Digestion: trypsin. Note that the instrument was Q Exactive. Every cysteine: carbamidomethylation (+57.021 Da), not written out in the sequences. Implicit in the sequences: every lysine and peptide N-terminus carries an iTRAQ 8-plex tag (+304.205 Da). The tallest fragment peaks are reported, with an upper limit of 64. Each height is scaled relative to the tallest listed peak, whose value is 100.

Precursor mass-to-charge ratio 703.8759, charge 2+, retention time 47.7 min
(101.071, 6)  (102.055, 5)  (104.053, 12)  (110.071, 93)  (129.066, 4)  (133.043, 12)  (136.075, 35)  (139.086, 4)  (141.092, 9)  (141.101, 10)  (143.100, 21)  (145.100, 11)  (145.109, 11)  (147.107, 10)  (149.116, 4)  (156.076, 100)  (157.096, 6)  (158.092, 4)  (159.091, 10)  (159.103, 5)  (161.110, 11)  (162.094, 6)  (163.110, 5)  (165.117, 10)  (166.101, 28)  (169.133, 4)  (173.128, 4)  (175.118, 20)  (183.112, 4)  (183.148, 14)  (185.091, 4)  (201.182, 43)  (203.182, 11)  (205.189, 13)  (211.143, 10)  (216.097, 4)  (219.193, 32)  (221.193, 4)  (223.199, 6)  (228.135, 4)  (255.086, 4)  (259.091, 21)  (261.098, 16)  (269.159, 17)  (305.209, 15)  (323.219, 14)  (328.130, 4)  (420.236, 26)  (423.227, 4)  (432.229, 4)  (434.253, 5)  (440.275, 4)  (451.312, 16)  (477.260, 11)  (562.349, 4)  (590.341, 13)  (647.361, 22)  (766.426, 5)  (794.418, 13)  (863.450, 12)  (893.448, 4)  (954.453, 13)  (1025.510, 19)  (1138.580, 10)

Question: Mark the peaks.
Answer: 110.071 is imm H, 133.043 is imm C(cam), 156.076 is y1, 228.135 is internal GLG, 269.159 is y2, 305.209 is tag ion, 420.236 is b1, 477.260 is b2, 562.349 is a3, 590.341 is b3, 647.361 is b4, 954.453 is b6, 1138.580 is b8

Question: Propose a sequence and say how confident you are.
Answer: DGLGFCALIH
Confidence: 99%